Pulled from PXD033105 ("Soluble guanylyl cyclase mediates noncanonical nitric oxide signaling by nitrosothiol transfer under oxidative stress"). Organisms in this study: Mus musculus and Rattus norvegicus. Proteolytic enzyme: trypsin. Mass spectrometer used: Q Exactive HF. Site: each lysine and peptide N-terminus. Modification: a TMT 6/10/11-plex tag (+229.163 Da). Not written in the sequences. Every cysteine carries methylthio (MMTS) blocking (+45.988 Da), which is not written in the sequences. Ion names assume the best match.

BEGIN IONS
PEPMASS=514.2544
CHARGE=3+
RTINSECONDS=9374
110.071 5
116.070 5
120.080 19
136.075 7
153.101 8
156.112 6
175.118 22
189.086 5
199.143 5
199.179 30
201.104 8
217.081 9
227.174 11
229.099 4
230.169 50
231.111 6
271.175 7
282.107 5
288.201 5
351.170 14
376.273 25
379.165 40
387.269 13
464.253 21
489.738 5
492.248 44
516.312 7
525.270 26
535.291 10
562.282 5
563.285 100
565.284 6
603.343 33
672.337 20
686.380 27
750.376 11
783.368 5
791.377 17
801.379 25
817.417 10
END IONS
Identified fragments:
* 175.118 = y1 +R
* 288.201 = y2 +I
* 387.269 = y3 +V
* 516.312 = y4 +E
* 603.343 = y5 +S
* 750.376 = y6 +M(ox)
* 489.738 = y8++ +PM
* 379.165 = b1 +C
* 492.248 = b2 +L
* 563.285 = b3 +A
* 791.377 = b5 +PM
* 271.175 = y2-NH3
* 686.380 = y6-CH4SO
* 817.417 = y7-CH4SO
* 351.170 = a1
* 464.253 = a2
* 535.291 = a3
* 189.086 = int SE-CO
* 201.104 = int PM-CO
* 217.081 = int SE
* 229.099 = int PM
* 230.169 = intact tag
Top hit: CLAPMM(ox)SEVIR (99%)
Calculated monoisotopic mass: 1539.7484 Da | Precursor error: -4.6 ppm | Protein's organism: Rattus norvegicus | Measured neutral mass: 1539.741 Da | Residues whose order the peaks leave open: P4-M5